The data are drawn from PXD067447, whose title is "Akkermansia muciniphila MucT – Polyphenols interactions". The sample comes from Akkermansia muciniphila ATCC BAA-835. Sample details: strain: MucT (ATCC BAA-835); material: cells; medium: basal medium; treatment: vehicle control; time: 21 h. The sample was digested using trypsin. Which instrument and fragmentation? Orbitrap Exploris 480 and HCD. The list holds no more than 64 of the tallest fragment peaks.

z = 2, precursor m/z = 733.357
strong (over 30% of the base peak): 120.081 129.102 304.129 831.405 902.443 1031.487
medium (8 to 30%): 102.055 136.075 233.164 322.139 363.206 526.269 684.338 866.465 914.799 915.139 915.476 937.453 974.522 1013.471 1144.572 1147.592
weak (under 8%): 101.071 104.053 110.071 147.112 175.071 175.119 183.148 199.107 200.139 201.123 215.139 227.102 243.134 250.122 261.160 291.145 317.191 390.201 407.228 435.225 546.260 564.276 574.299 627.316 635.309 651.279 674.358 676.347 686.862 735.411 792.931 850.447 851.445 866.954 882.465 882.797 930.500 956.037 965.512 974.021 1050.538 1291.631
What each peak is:
| m/z | ion |
|---|---|
| 102.055 | E immonium |
| 120.081 | F immonium |
| 129.102 | y1-H2O |
| 136.075 | Y immonium |
| 147.112 | y1 |
| 175.071 | b2 |
| 215.139 | int. IE-CO |
| 233.164 | int. FI-CO |
| 243.134 | int. IE |
| 250.122 | y2 |
| 261.160 | int. FI |
| 304.129 | b3-H2O |
| 322.139 | b3 |
| 363.206 | y3 |
| 390.201 | int. FIE |
| 407.228 | a4 |
| 435.225 | b4 |
| 526.269 | y4 |
| 546.260 | b5-H2O |
| 627.316 | y5 |
| 635.309 | b6 |
| 684.338 | y6 |
| 831.405 | y7 |
| 902.443 | y8 |
| 1013.471 | y9-H2O |
| 1031.487 | y9 |
| 1144.572 | y10 |
| 1291.631 | y11 |
What it could be:
  SSFIEAFGTYLCK, almost certain, 99%
Intensity explained: 71%
Cleavages seen: 11 of 12
Protein: LAO/AO transport system ATPase (Amuc_2020, B2UP59)
Residues: 75-87
Species: Akkermansia muciniphila
Measured neutral mass: 1464.699 Da